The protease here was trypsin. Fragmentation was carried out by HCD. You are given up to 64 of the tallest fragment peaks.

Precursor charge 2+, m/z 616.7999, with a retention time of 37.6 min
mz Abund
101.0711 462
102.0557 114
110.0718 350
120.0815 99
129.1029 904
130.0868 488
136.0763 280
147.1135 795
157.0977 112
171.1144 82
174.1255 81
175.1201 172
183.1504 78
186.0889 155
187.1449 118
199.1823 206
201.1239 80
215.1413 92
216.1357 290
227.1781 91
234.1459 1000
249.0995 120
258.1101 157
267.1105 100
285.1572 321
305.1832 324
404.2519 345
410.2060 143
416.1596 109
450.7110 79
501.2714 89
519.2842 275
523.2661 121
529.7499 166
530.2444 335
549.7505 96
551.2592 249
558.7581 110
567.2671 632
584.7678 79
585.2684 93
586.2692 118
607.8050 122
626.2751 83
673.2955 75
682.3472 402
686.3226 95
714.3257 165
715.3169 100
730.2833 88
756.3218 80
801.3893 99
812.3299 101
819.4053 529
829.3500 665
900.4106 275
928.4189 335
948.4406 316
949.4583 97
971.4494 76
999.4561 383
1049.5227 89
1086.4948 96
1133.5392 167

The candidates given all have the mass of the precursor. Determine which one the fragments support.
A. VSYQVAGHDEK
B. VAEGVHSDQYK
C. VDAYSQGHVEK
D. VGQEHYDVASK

D fits best. How many b and y ions does each candidate match? 5 for A, 5 for B, 5 for C and 19 for D.

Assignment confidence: 0.99
Fragment assignments:
101.0711	Imm-Q
102.0557	Imm-E
110.0718	Imm-H
129.1029	a2
130.0868	y1-NH3
136.0763	Imm-Y
147.1135	y1
157.0977	b2
171.1144	int(VA)
186.0889	int(GQ)
216.1357	y2-H2O
234.1459	y2
249.0995	int(EH-H2O)
258.1101	int(QE)
267.1105	int(EH)
285.1572	b3
305.1832	y3
404.2519	y4
410.2060	y7++
416.1596	int(HYD)
501.2714	y5-H2O
519.2842	y5
523.2661	a5
529.7499	y9-H2O++
530.2444	y9-NH3++
551.2592	b5
558.7581	y10-NH3++
567.2671	y10++
682.3472	y6
714.3257	b6
801.3893	y7-H2O
812.3299	b7-NH3
819.4053	y7
829.3500	b7
928.4189	b8
948.4406	y8
999.4561	b9
1086.4948	b10
1133.5392	y10